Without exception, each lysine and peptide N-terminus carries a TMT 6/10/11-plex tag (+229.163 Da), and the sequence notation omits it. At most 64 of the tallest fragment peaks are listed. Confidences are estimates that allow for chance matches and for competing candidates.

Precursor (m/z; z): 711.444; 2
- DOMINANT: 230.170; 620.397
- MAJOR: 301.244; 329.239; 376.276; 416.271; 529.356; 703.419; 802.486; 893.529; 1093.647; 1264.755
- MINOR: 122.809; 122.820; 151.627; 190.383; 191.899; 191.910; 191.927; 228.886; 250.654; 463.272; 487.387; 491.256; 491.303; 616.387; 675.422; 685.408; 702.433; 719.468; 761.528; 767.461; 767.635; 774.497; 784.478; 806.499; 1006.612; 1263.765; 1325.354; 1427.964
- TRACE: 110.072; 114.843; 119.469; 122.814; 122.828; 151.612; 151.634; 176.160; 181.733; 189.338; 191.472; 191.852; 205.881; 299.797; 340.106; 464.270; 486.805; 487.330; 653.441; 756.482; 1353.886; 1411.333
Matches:
* VSISSVPFK | near certain, 99%
Modified residues: only the fixed ones; Matched intensity: 61%; Source protein: Peptide ABC transporter substrate-binding protein (BWR10_00980, A0A0E3CQF7); Location: 413-421; Order not fixed by the main ion series: P7-F8
Identified fragments: 376.276 y1 | 620.397 y3 | 719.468 y4 | 806.499 y5 | 893.529 y6 | 1006.612 y7 | 1093.647 y8 | 329.239 b1 | 416.271 b2 | 529.356 b3 | 616.387 b4 | 703.419 b5 | 802.486 b6 | 685.408 b5-H2O | 784.478 b6-H2O | 301.244 a1 | 675.422 a5 | 774.497 a6 | 702.433 precursor-H2O 2+ | 230.170 tag ion

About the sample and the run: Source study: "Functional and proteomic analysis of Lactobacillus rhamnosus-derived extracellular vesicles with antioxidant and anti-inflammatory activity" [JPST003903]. The sample analysed here came from Lacticaseibacillus rhamnosus. Sample conditions: strain: BS-Pro-8 (KCTC 15876BP); material: bacterial vesicles (extracellular vesicles and cell-derived vesicles, pooled); method: TMT 6-plex, nano-LC C18, Orbitrap Exploris 480; tmt channels: extracellular vesicles and cell-derived vesicles. The digesting enzyme was trypsin. Fragmentation was carried out by HCD.